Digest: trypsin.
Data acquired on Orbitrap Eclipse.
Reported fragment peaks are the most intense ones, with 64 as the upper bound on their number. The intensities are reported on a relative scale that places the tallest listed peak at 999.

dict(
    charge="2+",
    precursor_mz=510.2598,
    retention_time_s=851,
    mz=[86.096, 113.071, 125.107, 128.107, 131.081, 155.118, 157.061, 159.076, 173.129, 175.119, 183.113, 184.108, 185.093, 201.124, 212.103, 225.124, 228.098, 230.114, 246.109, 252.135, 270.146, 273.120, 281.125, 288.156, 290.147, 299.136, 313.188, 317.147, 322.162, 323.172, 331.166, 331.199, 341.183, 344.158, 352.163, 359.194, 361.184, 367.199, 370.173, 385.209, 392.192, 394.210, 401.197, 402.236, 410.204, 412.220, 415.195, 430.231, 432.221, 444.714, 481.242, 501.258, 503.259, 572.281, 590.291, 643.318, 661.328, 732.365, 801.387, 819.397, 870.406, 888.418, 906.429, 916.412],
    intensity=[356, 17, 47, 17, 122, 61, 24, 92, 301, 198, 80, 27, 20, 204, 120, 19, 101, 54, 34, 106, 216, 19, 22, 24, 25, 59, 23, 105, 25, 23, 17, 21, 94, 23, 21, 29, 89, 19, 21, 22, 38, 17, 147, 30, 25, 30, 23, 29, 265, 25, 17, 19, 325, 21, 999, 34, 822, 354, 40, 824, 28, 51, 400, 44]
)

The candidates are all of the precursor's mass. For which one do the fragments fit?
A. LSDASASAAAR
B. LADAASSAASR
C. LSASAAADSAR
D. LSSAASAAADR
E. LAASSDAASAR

Selected: D, LSSAASAAADR.

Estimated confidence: 99%
Marked peaks: imm(L/I) at 86.096 | internal-SA-CO at 131.081 | internal-SA at 159.076 | a2 at 173.129 | y1 at 175.119 | b2-H2O at 183.113 | b2 at 201.124 | internal-SAA-H2O at 212.103 | internal-SSA-H2O at 228.098 | internal-SAA at 230.114 | internal-SSA at 246.109 | y5^2 at 252.135 | b3-H2O at 270.146 | y2-NH3 at 273.120 | b3 at 288.156 | y2 at 290.147 | internal-SSAA at 317.147 | y7-H2O^2 at 322.162 | y7^2 at 331.166 | a4 at 331.199 | b4-H2O at 341.183 | y3-NH3 at 344.158 | b4 at 359.194 | y3 at 361.184 | y9-H2O^2 at 401.197 | a5 at 402.236 | y9^2 at 410.204 | b5-H2O at 412.220 | y4-NH3 at 415.195 | b5 at 430.231 | y4 at 432.221 | y10-H2O^2 at 444.714 | parent-H2O^2 at 501.258 | y5 at 503.259 | y6-H2O at 572.281 | y6 at 590.291 | y7-H2O at 643.318 | y7 at 661.328 | y8 at 732.365 | y9-H2O at 801.387 | y9 at 819.397 | y10-H2O at 888.418 | y10 at 906.429